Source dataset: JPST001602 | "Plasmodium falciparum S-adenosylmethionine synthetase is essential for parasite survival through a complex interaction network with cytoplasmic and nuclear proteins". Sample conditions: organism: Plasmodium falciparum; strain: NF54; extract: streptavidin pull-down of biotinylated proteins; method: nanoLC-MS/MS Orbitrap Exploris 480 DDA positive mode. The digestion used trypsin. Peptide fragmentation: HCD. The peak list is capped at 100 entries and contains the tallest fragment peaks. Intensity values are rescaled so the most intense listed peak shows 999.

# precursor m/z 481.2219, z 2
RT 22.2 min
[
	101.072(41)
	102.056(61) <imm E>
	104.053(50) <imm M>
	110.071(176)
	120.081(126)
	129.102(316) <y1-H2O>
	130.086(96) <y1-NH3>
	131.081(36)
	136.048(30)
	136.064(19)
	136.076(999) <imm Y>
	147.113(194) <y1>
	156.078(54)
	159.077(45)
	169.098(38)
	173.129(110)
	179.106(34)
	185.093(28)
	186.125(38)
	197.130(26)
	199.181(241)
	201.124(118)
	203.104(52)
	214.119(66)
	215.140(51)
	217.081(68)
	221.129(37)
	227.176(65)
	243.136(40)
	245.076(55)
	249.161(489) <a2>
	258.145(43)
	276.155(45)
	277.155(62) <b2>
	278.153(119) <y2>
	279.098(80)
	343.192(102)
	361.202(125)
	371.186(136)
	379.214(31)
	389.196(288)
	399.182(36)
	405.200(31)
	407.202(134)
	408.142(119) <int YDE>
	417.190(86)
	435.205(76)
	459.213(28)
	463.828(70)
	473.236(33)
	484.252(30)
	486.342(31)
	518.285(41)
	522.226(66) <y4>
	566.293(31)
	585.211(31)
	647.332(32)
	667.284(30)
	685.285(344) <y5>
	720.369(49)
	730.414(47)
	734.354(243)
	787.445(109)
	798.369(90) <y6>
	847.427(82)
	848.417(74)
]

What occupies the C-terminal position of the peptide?
K (lysine).

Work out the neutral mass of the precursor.
960.429 Da, from (m/z − 1.00728) × 2.

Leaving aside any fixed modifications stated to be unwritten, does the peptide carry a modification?
Negative.

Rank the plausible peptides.
YIYDEMK (confidence 99%)

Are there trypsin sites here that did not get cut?
The peptide contains none.

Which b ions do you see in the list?
b2.

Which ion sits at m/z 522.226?
It is y4 at m/z 522.226: the last 4 residues (DEMK), charge 1+.

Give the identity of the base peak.
The ion observed at m/z 136.076 is imm Y. It represents the immonium ion of tyrosine.